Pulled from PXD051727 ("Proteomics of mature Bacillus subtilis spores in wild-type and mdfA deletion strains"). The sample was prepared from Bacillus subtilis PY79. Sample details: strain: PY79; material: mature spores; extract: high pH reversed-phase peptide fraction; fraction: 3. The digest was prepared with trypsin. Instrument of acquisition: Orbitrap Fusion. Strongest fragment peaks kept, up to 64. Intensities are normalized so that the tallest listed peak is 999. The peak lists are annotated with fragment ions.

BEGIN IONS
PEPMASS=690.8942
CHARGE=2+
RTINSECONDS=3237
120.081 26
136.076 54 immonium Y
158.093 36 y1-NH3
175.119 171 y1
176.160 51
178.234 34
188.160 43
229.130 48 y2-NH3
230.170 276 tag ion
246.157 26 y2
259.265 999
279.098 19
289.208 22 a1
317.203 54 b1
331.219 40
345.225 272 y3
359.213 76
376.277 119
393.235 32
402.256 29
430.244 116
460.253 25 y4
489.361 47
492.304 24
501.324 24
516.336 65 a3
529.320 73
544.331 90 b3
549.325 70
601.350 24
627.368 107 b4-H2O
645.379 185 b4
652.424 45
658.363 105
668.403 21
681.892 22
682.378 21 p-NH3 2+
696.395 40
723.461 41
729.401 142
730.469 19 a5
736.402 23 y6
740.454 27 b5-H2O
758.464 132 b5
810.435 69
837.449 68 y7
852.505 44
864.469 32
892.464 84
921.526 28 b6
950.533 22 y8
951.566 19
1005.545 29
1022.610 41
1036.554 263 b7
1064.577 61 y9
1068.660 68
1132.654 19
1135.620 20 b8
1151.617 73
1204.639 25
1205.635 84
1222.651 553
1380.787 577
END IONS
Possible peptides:
#1 [TMT6plex]-SNITIYDVAR 90%
Modifications: a TMT 6/10/11-plex tag on the N-terminus
Theoretical neutral mass: 1379.7612 Da
Mass error: +9.2 ppm
Matched intensity: 35%
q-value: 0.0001
Source protein: Catabolite control protein A (ccpA, P25144)
Organism: Bacillus subtilis
Precursor neutral mass: 1379.774 Da
Residues whose order the peaks leave open: none
Apparently also in the isolation window: [TMT6plex]-EAVEAYIK[TMT6plex] (2+, m/z 690.91): y1 (376.28), y2 (489.36), b3 (529.32), y3 (652.42), b4 (658.36), y4 (723.46), b5 (729.40), y5 (852.51), b6 (892.46), b7 (1005.55), y7 (1022.61)